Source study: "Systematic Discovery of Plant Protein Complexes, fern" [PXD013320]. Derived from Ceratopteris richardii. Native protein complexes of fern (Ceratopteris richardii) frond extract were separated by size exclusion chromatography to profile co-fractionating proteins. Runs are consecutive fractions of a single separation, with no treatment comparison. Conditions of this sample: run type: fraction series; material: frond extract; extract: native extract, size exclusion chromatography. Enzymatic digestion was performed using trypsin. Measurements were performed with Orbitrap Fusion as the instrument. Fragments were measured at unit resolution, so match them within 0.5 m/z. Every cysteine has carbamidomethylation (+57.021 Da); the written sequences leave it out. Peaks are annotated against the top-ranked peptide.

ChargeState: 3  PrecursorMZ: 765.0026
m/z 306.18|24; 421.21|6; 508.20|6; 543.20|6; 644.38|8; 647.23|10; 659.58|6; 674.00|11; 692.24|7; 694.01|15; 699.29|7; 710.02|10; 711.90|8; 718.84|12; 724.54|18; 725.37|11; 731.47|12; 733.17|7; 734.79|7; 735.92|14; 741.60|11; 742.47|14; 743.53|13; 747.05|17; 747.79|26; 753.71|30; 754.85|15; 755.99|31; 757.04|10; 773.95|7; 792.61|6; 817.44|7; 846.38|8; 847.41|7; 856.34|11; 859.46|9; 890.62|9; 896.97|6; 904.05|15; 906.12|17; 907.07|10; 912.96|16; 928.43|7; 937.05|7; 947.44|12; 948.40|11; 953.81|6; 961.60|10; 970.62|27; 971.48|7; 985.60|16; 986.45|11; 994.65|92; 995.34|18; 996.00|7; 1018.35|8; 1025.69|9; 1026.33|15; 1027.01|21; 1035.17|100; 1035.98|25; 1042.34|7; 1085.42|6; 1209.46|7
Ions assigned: [(306.18, "y2+ +MR"), (421.21, "y3+ +D"), (699.29, "y5+ +YD"), (846.38, "y6+ +F"), (947.44, "y7+ +T"), (741.60, "y12++"), (906.12, "y16++"), (970.62, "y17++ +E"), (1035.17, "y18++ +E"), (1209.46, "b12+"), (674.00, "b13++ +H"), (724.54, "b14++ +T"), (937.05, "b17++ +FYD"), (994.65, "b18++ +D"), (896.97, "y16-H2O++"), (961.60, "y17-H2O++"), (985.60, "b18-H2O++")]
What it could be:
1. SHEEGGQSLGNLHTFYDDMR - 0.99
Modified residues: none
Precursor mass error: -0.3 ppm
Explained intensity: 41%
Species: Ceratopteris richardii
Neutral mass: 2291.986 Da
Stretches of unproven order: S1-H2, G5-S8, L9-L12, Y16-D17, M19-R20